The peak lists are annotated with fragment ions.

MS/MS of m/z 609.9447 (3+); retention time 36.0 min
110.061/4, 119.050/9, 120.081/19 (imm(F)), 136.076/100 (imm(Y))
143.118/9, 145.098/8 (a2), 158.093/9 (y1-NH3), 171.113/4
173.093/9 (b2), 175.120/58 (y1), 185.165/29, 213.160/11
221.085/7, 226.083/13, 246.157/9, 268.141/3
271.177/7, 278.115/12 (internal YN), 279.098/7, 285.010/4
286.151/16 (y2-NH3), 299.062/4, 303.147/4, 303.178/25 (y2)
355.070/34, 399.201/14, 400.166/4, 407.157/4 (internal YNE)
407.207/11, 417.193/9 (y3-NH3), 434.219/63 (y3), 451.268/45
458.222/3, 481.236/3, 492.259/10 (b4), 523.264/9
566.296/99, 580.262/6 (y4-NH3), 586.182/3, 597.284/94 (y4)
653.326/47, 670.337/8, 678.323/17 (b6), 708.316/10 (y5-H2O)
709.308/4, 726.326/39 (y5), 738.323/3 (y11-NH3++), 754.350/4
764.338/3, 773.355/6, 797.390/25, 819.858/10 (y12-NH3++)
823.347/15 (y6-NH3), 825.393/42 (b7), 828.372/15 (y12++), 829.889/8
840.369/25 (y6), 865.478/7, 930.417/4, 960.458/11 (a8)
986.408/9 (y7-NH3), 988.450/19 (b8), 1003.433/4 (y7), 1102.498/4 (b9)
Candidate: ATYREGFYNEYMQR, probability 99%
PTMs: none | Monoisotopic mass: 1826.8046 Da | Explained intensity: 59% | Bonds covered: 10 of 13 | Protein match: Phosphoethanolamine/phosphocholine phosphatase (PHOSPHO1, Q8TCT1) | Protein positions: 61-74 | Precursor neutral mass: 1826.812 Da | Residues the ladder does not order: A1-T2, Y3-R4, E5-G6

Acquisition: Sample from Homo sapiens. Digestion protease: trypsin. Spectra were acquired by HCD fragmentation.